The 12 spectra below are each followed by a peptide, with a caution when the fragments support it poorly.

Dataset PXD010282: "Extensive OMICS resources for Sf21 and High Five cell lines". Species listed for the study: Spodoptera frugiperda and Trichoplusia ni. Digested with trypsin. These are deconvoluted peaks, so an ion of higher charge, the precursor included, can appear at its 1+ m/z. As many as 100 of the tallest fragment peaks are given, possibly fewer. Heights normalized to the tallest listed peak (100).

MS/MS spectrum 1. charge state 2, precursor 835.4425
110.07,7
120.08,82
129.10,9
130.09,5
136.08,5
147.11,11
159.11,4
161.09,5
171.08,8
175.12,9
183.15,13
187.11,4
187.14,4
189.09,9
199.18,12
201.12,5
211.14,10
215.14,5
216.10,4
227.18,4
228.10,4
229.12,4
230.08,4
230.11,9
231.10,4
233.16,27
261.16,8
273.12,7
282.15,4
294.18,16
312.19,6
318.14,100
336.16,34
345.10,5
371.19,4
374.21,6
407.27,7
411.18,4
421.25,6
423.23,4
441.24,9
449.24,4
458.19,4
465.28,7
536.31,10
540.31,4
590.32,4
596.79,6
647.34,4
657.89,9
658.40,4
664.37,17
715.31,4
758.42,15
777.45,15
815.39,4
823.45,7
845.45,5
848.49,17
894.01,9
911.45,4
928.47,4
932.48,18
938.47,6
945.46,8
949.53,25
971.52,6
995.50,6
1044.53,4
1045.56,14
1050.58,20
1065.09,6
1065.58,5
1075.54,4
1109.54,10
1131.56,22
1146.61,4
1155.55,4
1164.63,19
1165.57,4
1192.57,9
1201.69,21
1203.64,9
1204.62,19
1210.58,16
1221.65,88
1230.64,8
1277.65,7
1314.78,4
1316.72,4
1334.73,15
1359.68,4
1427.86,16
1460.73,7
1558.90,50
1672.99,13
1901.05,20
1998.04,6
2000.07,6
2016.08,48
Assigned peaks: 147.11 is y1; 294.18 is y2; 407.27 is y3; 536.31 is y4; 664.37 is y5; 777.45 is y6; 848.49 is y7; 949.53 is y8; 1050.58 is y9; 1164.63 is y10; 1221.65 is y11; 1334.73 is y12; 189.09 is b2; 336.16 is b3; 449.24 is b4; 129.10 is y1-H2O; 130.09 is y1-NH3; 647.34 is y5-NH3; 1146.61 is y10-H2O; 1203.64 is y11-H2O; 1204.62 is y11-NH3; 1316.72 is y12-H2O; 171.08 is b2-H2O; 318.14 is b3-H2O; 1359.68 is b13-NH3; 161.09 is a2; 421.25 is a4; 216.10 is internal NT; 233.16 is internal FI-CO; 261.16 is internal FI; 273.12 is internal GNT; 371.19 is internal IQE; 120.08 is imm. F
Best hit: STFIGNTTAIQELFK
Confidence in the match: 0.99
Share of listed intensity explained: 51%

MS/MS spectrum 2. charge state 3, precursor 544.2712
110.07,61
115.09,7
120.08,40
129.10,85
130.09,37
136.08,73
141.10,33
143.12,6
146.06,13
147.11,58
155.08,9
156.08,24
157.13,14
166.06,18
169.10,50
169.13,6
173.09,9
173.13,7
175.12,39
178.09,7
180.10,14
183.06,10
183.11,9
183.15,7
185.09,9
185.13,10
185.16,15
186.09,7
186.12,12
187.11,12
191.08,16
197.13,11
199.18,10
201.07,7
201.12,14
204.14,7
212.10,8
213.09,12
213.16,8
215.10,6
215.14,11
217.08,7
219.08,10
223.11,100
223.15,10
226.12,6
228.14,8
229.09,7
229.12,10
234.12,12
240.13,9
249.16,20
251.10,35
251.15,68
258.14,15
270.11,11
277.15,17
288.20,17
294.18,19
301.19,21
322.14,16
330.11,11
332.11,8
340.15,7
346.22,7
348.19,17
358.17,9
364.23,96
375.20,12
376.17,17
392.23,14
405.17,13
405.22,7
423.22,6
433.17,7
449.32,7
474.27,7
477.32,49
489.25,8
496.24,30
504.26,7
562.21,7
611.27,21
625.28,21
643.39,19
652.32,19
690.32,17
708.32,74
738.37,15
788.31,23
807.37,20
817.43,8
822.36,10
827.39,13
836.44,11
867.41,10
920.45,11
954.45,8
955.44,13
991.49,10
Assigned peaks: 147.11 is y1; 496.24 is y4; 611.27 is y5; 708.32 is y6; 822.36 is y7; 690.32 is y12^2; 251.15 is b2; 364.23 is b3; 477.32 is b4; 129.10 is y1-H2O; 130.09 is y1-NH3; 258.14 is y2-H2O; 346.22 is b3-H2O; 643.39 is b6-H2O; 223.15 is a2; 449.32 is a4; 270.11 is internal PDG; 433.17 is internal PDGY; 562.21 is internal PDGYE; 110.07 is imm. H; 136.08 is imm. Y
Best hit: IHLLPSM[+15.9949]NPDGYEK picked at isotope +1
Confidence in the match: 0.99
Share of listed intensity explained: 40%

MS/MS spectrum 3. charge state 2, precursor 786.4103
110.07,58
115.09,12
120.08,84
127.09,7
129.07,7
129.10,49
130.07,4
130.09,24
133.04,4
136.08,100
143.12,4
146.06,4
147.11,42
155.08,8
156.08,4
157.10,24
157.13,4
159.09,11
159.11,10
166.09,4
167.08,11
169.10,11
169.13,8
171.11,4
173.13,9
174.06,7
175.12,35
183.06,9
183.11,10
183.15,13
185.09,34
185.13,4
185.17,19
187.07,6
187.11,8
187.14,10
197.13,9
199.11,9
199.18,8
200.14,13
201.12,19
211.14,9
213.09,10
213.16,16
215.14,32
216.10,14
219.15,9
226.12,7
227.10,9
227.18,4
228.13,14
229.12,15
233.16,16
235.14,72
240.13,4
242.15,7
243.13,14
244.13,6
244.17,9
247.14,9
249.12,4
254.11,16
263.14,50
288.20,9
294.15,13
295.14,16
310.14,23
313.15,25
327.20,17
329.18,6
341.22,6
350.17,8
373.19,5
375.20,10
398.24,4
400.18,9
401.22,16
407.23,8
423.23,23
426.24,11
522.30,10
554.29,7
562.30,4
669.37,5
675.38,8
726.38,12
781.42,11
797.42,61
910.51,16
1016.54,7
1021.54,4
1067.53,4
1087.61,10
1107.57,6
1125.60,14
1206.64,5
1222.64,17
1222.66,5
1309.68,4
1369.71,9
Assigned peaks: 147.11 is y1; 310.14 is y2; 423.23 is y3; 522.30 is y4; 669.37 is y5; 797.42 is y7; 910.51 is y8; 1125.60 is y10; 1222.64 is y11; 1309.68 is y12; 263.14 is b2; 350.17 is b3; 129.10 is y1-H2O; 130.09 is y1-NH3; 1021.54 is y9-NH3; 554.29 is y10-H2O^2; 235.14 is a2; 242.15 is internal IGA; 295.14 is internal PSQ-H2O; 313.15 is internal PSQ; 329.18 is internal SQI; 375.20 is internal GAFV; 400.18 is internal SPSQ; 426.24 is internal PSQI; 120.08 is imm. F; 136.08 is imm. Y
Best hit: VYSPSQIGAFVLM[+31.9898]K
Confidence in the match: 0.90
Share of listed intensity explained: 47%

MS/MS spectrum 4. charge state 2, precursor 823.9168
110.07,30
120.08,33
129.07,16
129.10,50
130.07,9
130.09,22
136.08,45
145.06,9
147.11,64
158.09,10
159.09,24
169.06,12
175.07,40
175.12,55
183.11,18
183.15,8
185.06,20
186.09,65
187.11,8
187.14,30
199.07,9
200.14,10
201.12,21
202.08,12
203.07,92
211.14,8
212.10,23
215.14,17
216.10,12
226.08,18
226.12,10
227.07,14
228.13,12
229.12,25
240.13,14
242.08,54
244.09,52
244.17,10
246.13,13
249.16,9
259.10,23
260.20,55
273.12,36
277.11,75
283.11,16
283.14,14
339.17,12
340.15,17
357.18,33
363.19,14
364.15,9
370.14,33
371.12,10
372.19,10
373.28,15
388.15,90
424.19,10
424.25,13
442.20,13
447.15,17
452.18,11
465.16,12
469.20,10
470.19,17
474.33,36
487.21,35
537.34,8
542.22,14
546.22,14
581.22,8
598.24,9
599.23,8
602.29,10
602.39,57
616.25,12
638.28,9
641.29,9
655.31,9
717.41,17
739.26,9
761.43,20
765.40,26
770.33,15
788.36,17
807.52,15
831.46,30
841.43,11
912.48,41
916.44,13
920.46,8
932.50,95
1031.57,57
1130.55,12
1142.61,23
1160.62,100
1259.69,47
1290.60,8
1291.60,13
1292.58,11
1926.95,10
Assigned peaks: 147.11 is y1; 260.20 is y2; 373.28 is y3; 474.33 is y4; 602.39 is y6; 717.41 is y7; 831.46 is y8; 932.50 is y9; 1031.57 is y10; 1160.62 is y11; 1259.69 is y12; 203.07 is b2; 388.15 is b4; 487.21 is b5; 616.25 is b6; 129.10 is y1-H2O; 130.09 is y1-NH3; 1142.61 is y11-H2O; 185.06 is b2-H2O; 242.08 is b3-H2O; 370.14 is b4-H2O; 371.12 is b4-NH3; 469.20 is b5-H2O; 470.19 is b5-NH3; 598.24 is b6-H2O; 599.23 is b6-NH3; 175.07 is a2; 129.07 is internal GA; 145.06 is internal SG; 158.09 is internal GQ-CO; 183.11 is internal VT-H2O; 186.09 is internal GQ; 187.14 is internal TI-CO; 200.14 is internal QV-CO; 201.12 is internal VT; 215.14 is internal TI; 216.10 is internal TN; 228.13 is internal QV; 229.12 is internal VE; 244.09 is internal DGA; 273.12 is internal SGQ; 339.17 is internal QVE-H2O; 357.18 is internal QVE; 372.19 is internal SGQV
Best hit: N[+0.9840]SGQVEVTNDGATILK
Confidence in the match: 0.95
Share of listed intensity explained: 62% | Protein's organism: Spodoptera frugiperda

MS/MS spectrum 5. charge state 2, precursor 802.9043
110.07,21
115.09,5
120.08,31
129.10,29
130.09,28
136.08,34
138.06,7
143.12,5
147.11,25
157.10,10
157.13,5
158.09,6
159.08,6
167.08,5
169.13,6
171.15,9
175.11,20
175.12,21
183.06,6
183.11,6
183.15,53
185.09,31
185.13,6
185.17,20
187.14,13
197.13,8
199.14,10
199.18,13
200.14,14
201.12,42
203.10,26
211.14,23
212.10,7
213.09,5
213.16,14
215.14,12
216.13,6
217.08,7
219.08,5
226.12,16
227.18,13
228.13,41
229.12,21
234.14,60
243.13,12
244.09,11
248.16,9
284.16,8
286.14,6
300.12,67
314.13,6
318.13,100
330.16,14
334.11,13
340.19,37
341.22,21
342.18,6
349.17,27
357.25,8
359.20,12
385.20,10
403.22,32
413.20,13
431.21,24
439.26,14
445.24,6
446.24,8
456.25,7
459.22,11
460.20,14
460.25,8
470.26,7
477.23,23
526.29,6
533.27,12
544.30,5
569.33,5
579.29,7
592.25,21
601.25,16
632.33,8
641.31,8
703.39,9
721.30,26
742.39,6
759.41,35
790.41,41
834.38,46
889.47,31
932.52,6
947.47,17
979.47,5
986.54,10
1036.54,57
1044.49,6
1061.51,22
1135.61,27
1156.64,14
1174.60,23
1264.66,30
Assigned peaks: 147.11 is y1; 234.14 is y2; 349.17 is y3; 477.23 is y4; 592.25 is y5; 721.30 is y6; 834.38 is y7; 947.47 is y8; 1061.51 is y9; 1174.60 is y10; 203.10 is b2; 318.13 is b3; 431.21 is b4; 544.30 is b5; 129.10 is y1-H2O; 130.09 is y1-NH3; 216.13 is y2-H2O; 459.22 is y4-H2O; 460.20 is y4-NH3; 1044.49 is y9-NH3; 579.29 is y10-NH3^2; 185.09 is b2-H2O; 300.12 is b3-H2O; 413.20 is b4-H2O; 526.29 is b5-H2O; 641.31 is b6-NH3; 175.11 is a2; 403.22 is a4; 330.16 is internal TDI
Best hit: TTDILNIIEDQN[+0.9840]SK
Confidence in the match: 0.99
Share of listed intensity explained: 41% | Protein's organism: Spodoptera frugiperda

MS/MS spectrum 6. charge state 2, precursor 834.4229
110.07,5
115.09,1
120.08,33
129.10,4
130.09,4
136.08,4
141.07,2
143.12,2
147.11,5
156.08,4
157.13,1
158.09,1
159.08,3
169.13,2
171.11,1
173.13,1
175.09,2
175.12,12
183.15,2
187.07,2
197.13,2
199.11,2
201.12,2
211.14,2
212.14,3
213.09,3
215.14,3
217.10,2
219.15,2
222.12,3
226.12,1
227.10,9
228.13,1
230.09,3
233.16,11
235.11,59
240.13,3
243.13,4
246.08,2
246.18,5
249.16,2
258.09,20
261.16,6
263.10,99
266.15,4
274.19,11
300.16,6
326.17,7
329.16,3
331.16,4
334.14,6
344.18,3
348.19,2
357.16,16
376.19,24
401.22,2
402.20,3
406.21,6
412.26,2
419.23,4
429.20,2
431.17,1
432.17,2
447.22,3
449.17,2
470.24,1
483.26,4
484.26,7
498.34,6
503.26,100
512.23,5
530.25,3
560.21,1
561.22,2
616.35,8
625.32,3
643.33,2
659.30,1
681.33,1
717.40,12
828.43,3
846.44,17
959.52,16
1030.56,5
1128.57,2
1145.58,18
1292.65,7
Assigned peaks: 147.11 is y1; 246.18 is y2; 406.21 is y3; 503.26 is y4; 616.35 is y5; 717.40 is y6; 846.44 is y7; 959.52 is y8; 1030.56 is y9; 1145.58 is y10; 1292.65 is y11; 263.10 is b2; 376.19 is b3; 129.10 is y1-H2O; 130.09 is y1-NH3; 828.43 is y7-H2O; 1128.57 is y10-NH3; 235.11 is a2; 348.19 is a3; 159.08 is internal N[+0.9840]A-CO; 183.15 is internal LP-CO; 187.07 is internal N[+0.9840]A; 197.13 is internal TL-H2O; 211.14 is internal LP; 215.14 is internal TL; 230.09 is internal PC[+57.0215]-CO; 233.16 is internal FL-CO; 243.13 is internal IE; 258.09 is internal PC[+57.0215]; 261.16 is internal FL; 300.16 is internal N[+0.9840]AI; 326.17 is internal IET-H2O; 344.18 is internal IET; 357.16 is internal PC[+57.0215]V; 429.20 is internal N[+0.9840]AIE; 447.22 is internal LFN[+0.9840]A; 470.24 is internal LPC[+57.0215]V; 120.08 is imm. F
Best hit: DFLFN[+0.9840]AIETLPC[+57.0215]VK
Confidence in the match: 0.99
Share of listed intensity explained: 78%

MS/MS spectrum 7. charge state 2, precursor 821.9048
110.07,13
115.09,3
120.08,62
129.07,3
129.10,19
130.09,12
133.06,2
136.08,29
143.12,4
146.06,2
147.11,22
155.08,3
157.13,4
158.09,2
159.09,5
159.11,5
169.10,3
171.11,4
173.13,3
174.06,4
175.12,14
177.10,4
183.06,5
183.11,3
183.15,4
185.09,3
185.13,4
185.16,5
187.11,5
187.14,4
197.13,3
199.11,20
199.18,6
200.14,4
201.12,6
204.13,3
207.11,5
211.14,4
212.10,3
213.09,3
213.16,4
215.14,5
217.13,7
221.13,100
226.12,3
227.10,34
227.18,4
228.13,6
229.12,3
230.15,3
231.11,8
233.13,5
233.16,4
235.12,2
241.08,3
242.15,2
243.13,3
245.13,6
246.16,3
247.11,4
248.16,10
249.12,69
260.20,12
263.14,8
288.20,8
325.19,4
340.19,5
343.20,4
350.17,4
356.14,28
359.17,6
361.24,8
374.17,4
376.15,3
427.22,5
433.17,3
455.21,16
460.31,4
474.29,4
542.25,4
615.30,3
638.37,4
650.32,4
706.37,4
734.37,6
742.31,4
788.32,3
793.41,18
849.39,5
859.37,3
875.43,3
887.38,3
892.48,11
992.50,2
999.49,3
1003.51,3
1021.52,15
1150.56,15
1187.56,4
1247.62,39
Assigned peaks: 147.11 is y1; 248.16 is y2; 361.24 is y3; 460.31 is y4; 793.41 is y7; 892.48 is y8; 1021.52 is y9; 1150.56 is y10; 1247.62 is y11; 249.12 is b2; 129.10 is y1-H2O; 130.09 is y1-NH3; 230.15 is y2-H2O; 1003.51 is y9-H2O; 231.11 is b2-H2O; 221.13 is a2; 159.11 is internal VS-CO; 169.10 is internal VS-H2O; 185.16 is internal VL-CO; 187.11 is internal VS; 187.14 is internal LT-CO; 197.13 is internal LT-H2O; 199.11 is internal PE-CO; 201.12 is internal EV-CO; 213.16 is internal VL; 215.14 is internal LT; 217.13 is internal FP-CO; 227.10 is internal PE; 229.12 is internal EV; 245.13 is internal FP; 356.14 is internal PEE; 374.17 is internal FPE; 433.17 is internal VSS[+27.9949]M; 455.21 is internal PEEV; 120.08 is imm. F
Best hit: TFFPEEVSS[+27.9949]MVLTK
Confidence in the match: 0.75
Competing matches: TFFPEEVS[+27.9949]SMVLTK, 0.15
The doubt is over which residue is modified.

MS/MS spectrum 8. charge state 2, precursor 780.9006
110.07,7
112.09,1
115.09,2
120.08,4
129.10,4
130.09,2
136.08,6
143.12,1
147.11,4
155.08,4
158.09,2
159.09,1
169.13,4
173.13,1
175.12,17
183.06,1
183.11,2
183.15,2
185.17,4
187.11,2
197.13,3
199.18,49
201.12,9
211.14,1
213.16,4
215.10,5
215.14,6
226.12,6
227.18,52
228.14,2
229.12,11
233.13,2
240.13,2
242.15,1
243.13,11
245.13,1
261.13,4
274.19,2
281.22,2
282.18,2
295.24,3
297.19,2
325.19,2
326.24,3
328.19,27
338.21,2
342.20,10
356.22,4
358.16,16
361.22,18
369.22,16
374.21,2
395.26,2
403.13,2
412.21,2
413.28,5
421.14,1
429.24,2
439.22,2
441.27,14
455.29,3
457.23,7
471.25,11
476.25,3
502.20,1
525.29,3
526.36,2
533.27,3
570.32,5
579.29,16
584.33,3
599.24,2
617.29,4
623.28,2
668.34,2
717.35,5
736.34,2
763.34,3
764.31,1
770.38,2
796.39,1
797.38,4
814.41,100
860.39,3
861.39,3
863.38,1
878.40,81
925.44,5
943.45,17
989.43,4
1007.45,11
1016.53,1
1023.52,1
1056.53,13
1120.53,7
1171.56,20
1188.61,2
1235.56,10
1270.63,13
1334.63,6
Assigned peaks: 175.12 is y1; 274.19 is y2; 361.22 is y3; 476.25 is y4; 623.28 is y5; 878.40 is y8; 1007.45 is y9; 1120.53 is y10; 1235.56 is y11; 1334.63 is y12; 227.18 is b2; 326.24 is b3; 441.27 is b4; 158.09 is y1-NH3; 717.35 is y7-CH4SO; 763.34 is y7-H2O; 814.41 is y8-CH4SO; 860.39 is y8-H2O; 943.45 is y9-CH4SO; 989.43 is y9-H2O; 1056.53 is y10-CH4SO; 1171.56 is y11-CH4SO; 1270.63 is y12-CH4SO; 199.18 is a2; 413.28 is a4; 328.19 is internal LVD; 358.16 is internal DLE; 421.14 is internal GTM[+15.9949]D; 457.23 is internal VDLE; 112.09 is imm. R-NH3
Best hit: ILVDLEPGTM[+15.9949]DSVR
Confidence in the match: 0.98
Share of listed intensity explained: 67%

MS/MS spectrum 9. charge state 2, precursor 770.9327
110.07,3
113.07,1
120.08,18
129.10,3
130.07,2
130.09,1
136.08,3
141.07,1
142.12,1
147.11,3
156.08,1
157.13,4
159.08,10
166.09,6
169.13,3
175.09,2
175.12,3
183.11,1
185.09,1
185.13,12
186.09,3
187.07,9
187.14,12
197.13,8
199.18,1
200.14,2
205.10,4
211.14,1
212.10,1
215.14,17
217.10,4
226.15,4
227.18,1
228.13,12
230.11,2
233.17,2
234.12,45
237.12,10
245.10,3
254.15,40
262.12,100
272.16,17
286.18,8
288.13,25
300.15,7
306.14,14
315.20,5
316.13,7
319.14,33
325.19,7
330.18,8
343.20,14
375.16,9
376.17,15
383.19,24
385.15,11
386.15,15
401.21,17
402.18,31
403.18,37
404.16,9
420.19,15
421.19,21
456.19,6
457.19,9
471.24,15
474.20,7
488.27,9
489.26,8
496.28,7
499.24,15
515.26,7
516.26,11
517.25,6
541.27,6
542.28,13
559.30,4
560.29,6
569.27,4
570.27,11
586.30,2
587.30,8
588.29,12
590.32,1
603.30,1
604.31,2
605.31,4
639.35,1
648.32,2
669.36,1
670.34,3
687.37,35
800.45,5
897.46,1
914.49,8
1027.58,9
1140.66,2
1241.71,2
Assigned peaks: 147.11 is y1; 590.32 is y5; 687.37 is y6; 800.45 is y7; 914.49 is y8; 1027.58 is y9; 1140.66 is y10; 1241.71 is y11; 187.07 is b2; 300.15 is b3; 129.10 is y1-H2O; 130.09 is y1-NH3; 669.36 is y6-H2O; 670.34 is y6-NH3; 383.19 is b4-H2O; 496.28 is b5-H2O; 159.08 is a2; 272.16 is a3
Best hit: DAITIINIPSNLEK
Confidence in the match: 0.99
Share of listed intensity explained: 16%

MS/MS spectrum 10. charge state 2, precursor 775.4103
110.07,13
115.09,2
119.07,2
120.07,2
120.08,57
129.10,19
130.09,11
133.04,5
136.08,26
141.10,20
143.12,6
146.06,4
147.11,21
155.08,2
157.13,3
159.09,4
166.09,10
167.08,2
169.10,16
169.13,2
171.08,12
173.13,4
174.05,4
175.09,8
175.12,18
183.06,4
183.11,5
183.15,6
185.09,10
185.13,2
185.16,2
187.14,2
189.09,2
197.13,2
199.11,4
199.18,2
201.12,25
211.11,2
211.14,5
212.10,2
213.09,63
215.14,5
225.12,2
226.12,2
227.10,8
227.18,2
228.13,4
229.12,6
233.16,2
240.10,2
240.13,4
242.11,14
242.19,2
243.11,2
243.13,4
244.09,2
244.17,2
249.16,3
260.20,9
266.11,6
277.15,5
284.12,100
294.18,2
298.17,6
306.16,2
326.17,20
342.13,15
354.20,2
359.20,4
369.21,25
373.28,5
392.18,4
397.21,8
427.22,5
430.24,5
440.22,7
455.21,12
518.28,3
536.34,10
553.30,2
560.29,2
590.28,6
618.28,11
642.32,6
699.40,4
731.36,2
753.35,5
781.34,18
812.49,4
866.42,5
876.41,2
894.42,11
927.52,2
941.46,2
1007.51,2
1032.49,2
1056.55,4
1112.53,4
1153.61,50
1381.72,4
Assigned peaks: 147.11 is y1; 260.20 is y2; 373.28 is y3; 536.34 is y4; 699.40 is y5; 812.49 is y6; 927.52 is y7; 1056.55 is y8; 1153.61 is y9; 1381.72 is y11; 169.10 is b2; 284.12 is b3; 397.21 is b4; 129.10 is y1-H2O; 130.09 is y1-NH3; 242.19 is y2-H2O; 266.11 is b3-H2O; 141.10 is a2; 369.21 is a4; 326.17 is internal PDL; 342.13 is internal PED; 392.18 is internal DLY; 440.22 is internal LYY; 455.21 is internal DLPE; 553.30 is internal LYYL; 618.28 is internal PEDLY; 781.34 is internal PEDLYY; 136.08 is imm. Y
Best hit: APDLPEDLYYLIK
Confidence in the match: 0.99
Share of listed intensity explained: 49% | Protein's organism: Spodoptera frugiperda

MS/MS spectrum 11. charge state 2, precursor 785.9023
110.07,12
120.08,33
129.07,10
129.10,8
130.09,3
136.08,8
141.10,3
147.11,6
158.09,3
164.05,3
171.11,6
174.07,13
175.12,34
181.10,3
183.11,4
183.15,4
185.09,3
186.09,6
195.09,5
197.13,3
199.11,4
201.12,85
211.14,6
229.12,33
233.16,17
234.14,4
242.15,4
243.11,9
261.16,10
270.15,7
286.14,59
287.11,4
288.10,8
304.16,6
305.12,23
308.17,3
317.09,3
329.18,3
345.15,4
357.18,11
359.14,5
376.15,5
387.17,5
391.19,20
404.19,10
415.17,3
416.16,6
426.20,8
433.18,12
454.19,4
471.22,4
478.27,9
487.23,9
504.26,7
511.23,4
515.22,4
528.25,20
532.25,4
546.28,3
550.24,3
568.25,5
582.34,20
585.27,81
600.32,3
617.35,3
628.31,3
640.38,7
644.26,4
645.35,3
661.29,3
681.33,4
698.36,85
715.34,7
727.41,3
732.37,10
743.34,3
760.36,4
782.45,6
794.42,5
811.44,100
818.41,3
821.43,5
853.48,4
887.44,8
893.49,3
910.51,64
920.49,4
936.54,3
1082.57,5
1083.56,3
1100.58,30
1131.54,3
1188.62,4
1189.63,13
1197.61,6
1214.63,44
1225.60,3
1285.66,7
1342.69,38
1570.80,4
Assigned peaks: 175.12 is y1; 304.16 is y2; 391.19 is y3; 528.25 is y4; 585.27 is y5; 698.36 is y6; 811.44 is y7; 910.51 is y8; 1100.58 is y9; 1214.63 is y10; 1285.66 is y11; 1342.69 is y12; 229.12 is b2; 286.14 is b3; 357.18 is b4; 471.22 is b5; 661.29 is b6; 760.36 is b7; 158.09 is y1-NH3; 511.23 is y4-NH3; 568.25 is y5-NH3; 681.33 is y6-NH3; 794.42 is y7-NH3; 1082.57 is y9-H2O; 1083.56 is y9-NH3; 1197.61 is y10-NH3; 454.19 is b5-NH3; 644.26 is b6-NH3; 743.34 is b7-NH3; 201.12 is a2; 329.18 is a4; 732.37 is a7; 1570.80 is prec; 129.07 is internal GA; 171.11 is internal IG; 186.09 is internal AN; 195.09 is internal GH; 242.15 is internal IGA; 243.11 is internal GAN; 305.12 is internal NW[+3.9949]; 308.17 is internal LGH; 404.19 is internal NW[+3.9949]V; 433.18 is internal GANW[+3.9949]; 110.07 is imm. H
Best hit: DIGANW[+3.9949]VILGHSER
Confidence in the match: 0.90
Share of listed intensity explained: 73%

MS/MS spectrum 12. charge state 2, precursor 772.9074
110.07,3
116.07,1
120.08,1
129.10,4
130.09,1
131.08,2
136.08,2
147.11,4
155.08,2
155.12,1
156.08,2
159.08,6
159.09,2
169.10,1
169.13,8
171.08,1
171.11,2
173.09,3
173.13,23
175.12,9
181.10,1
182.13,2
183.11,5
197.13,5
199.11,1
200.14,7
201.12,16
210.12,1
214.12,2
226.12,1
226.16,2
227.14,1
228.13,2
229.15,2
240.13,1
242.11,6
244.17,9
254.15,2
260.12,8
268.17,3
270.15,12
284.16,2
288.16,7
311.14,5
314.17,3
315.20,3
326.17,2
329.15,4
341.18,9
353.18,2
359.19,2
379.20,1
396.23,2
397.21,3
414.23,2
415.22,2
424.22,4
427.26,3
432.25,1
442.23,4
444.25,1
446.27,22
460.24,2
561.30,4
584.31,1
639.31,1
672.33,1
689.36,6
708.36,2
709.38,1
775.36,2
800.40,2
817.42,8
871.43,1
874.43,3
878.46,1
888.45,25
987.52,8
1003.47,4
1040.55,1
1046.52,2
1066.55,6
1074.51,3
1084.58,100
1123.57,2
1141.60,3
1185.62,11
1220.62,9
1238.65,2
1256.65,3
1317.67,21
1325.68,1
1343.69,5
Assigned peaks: 147.11 is y1; 244.17 is y2; 315.20 is y3; 444.25 is y4; 878.46 is y8; 1123.57 is y11; 1220.62 is y12; 1317.67 is y13; 228.13 is b2; 129.10 is y1-H2O; 130.09 is y1-NH3; 226.16 is y2-H2O; 227.14 is y2-NH3; 210.12 is b2-H2O; 200.14 is a2; 136.08 is imm. Y
Best hit: QVPPGSTYTAVEAPK
Confidence in the match: 0.90
Share of listed intensity explained: 14%